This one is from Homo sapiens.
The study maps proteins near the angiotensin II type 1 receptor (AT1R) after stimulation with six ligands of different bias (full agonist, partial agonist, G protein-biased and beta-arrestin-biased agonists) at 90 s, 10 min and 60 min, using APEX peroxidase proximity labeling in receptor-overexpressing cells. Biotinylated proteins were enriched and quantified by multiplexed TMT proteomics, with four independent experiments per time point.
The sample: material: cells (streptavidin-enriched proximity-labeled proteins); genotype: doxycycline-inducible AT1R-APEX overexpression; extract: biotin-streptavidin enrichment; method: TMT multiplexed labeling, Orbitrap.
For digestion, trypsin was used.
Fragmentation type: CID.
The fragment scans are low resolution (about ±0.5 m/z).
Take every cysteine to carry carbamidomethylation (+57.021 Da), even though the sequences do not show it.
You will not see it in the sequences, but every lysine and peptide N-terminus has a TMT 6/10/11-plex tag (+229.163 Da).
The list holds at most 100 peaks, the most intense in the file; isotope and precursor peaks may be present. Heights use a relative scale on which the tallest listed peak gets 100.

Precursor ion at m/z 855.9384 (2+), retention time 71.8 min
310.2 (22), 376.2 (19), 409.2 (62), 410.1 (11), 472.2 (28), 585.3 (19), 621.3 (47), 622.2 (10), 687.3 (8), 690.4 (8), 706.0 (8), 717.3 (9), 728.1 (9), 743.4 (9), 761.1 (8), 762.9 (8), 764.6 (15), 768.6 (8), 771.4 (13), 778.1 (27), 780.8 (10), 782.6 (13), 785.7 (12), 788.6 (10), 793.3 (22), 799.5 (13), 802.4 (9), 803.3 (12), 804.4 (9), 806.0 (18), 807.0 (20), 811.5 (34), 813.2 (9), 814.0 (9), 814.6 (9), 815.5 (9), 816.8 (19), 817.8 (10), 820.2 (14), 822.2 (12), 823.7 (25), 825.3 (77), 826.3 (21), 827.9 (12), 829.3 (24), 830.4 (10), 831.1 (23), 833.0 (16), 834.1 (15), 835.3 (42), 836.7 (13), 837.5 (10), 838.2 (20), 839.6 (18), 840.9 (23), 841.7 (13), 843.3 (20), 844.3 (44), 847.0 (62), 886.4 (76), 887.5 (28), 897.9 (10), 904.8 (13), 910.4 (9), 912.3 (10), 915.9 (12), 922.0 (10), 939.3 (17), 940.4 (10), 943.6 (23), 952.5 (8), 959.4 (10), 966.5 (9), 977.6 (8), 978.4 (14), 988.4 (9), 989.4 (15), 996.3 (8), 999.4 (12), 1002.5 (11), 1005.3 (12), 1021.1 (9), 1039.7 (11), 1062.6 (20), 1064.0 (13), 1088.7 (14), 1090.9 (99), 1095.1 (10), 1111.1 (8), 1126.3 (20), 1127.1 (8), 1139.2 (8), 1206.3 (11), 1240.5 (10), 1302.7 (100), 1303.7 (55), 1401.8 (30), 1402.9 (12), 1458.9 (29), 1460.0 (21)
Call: LEIWDGFPDVGPH
Reliability: 99%
Mods: only the fixed ones
Molecular formula: C78[13C]4H116N17[15N]O22
Cleavages seen: 9 of 12
Protein: Neuropilin-1 (NRP1, O14786)
Protein positions: 211-223
Precursor neutral mass: 1709.862 Da
Termini: one end was not made by the enzyme
Ions assigned: 310.2 y3, 409.2 y4, 621.3 y6, 768.6 y7, 825.3 y8, 472.2 b2, 585.3 b3, 771.4 b4, 886.4 b5, 943.6 b6, 1090.9 b7, 1302.7 b9, 1401.8 b10, 1458.9 b11, 743.4 a4, 847.0 parent-H2O^2, 410.1 y4 iso1, 622.2 y6 iso1, 826.3 y8 iso1, 887.5 b5 iso1, 1303.7 b9 iso1, 1402.9 b10 iso1, 1460.0 b11 iso1